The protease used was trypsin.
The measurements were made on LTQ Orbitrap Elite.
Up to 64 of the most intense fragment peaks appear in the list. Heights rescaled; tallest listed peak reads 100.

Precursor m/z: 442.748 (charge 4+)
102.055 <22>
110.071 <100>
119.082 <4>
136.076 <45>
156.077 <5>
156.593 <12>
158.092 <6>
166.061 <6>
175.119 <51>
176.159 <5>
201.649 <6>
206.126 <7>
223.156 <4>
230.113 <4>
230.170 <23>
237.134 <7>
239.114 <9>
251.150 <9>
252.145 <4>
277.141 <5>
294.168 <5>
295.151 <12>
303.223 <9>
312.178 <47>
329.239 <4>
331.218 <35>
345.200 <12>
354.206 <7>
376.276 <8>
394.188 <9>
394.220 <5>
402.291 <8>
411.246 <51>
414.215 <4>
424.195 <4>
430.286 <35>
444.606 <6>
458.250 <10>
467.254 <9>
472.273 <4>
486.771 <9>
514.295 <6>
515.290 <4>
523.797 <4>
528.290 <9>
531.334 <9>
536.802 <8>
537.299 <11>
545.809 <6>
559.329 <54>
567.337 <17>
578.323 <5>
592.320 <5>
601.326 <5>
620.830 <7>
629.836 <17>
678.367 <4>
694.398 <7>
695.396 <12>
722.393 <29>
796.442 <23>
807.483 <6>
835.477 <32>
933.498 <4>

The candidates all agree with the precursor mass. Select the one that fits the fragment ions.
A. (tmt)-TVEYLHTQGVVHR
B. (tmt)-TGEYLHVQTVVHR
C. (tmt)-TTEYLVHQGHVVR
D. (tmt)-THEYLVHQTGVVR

(A)

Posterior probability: 99%
Peak assignments:
mz,ion
102.055,imm E
110.071,imm H
136.076,imm Y
156.593,y2^2+
158.092,y1-NH3
175.119,y1
206.126,y3^2+
223.156,internal LH-CO
230.113,internal TQ
230.170,tag ion
237.134,internal VH
239.114,internal HT
251.150,internal LH
294.168,y2-H2O
295.151,y2-NH3
303.223,a1
312.178,y2
331.218,b1
394.220,y3-NH3
402.291,a2
411.246,y3
414.215,internal YLH
424.195,internal HTQG
430.286,b2
458.250,y8-H2O^2+
467.254,y8^2+
486.771,b6^2+
523.797,y9^2+
528.290,b7-H2O^2+
531.334,a3
537.299,b7^2+
559.329,b3
567.337,y5
592.320,b8-H2O^2+
601.326,b8^2+
620.830,b9-H2O^2+
629.836,b9^2+
678.367,y6-NH3
694.398,a4
695.396,y6
722.393,b4
796.442,y7
807.483,a5
835.477,b5
933.498,y8